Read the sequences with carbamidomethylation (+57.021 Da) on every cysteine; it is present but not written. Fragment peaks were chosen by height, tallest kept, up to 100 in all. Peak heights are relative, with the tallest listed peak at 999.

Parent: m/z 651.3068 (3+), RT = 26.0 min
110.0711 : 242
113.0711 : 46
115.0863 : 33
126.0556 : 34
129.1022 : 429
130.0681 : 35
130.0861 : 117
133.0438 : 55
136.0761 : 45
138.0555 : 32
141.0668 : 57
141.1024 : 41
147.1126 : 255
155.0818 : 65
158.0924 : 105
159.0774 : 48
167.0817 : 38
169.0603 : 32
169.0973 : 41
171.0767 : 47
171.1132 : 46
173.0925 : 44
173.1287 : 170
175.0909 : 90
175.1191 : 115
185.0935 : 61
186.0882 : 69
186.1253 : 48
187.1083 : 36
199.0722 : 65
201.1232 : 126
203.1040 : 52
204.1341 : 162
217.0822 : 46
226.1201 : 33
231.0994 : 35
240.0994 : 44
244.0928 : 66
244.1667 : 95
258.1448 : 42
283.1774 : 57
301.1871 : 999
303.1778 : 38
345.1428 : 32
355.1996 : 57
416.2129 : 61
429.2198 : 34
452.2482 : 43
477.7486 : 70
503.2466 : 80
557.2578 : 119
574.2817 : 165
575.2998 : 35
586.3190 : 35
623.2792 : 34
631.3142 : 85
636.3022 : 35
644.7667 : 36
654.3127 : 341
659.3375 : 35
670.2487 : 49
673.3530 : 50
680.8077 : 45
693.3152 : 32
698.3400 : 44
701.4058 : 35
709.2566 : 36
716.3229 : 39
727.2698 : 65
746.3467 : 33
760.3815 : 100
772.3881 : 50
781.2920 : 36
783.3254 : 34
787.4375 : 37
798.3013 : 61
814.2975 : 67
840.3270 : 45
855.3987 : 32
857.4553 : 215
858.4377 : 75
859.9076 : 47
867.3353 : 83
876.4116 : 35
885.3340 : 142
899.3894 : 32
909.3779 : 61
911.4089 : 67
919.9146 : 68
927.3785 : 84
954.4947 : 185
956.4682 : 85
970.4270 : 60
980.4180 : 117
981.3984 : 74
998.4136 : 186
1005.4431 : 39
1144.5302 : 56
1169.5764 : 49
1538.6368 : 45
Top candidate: ISEDSNHGSAPPSVASDPGK
Confidence: 99%
Molecular formula: C80H126N24O33
Intensity explained: 59%
Bond coverage: 14 of 19
Protein: 1-phosphatidylinositol 4,5-bisphosphate phosphodiesterase (PLCB1, A0A5F9CT82)
Organism: Oryctolagus cuniculus
Neutral mass: 1950.899 Da
Interpreted peaks: {"147.1126": "y1", "204.1341": "y2", "301.1871": "y3", "416.2129": "y4", "503.2466": "y5", "574.2817": "y6", "673.3530": "y7", "760.3815": "y8", "429.2198": "y9 2+", "954.4947": "y10", "477.7486": "y10 2+", "1169.5764": "y13", "919.9146": "y19 2+", "201.1232": "b2", "783.3254": "b7", "927.3785": "b9", "998.4136": "b10", "129.1022": "y1-H2O", "130.0861": "y1-NH3", "186.1253": "y2-H2O", "187.1083": "y2-NH3", "283.1774": "y3-H2O", "557.2578": "y6-NH3", "909.3779": "b9-H2O", "981.3984": "b10-NH3", "680.8077": "b14-H2O 2+", "716.3229": "b15-H2O 2+", "173.1287": "a2", "899.3894": "a9", "970.4270": "a10", "141.0668": "SA-H2O internal", "141.1024": "AP-CO internal", "155.0818": "PG internal", "159.0774": "SA internal", "167.0817": "PS-H2O internal", "169.0973": "AP internal", "171.1132": "VA internal", "185.0935": "PS internal", "199.0722": "SE-H2O internal", "217.0822": "SE internal", "258.1448": "SVA internal", "355.1996": "PSVA internal", "452.2482": "PPSVA internal", "110.0711": "immonium H"}

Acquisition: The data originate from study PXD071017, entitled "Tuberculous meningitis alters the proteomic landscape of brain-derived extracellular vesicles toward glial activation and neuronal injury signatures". Sample species: Oryctolagus cuniculus. The sample: material: brain-derived extracellular vesicles. Protein cleavage by trypsin. The instrument used was Orbitrap Exploris 240.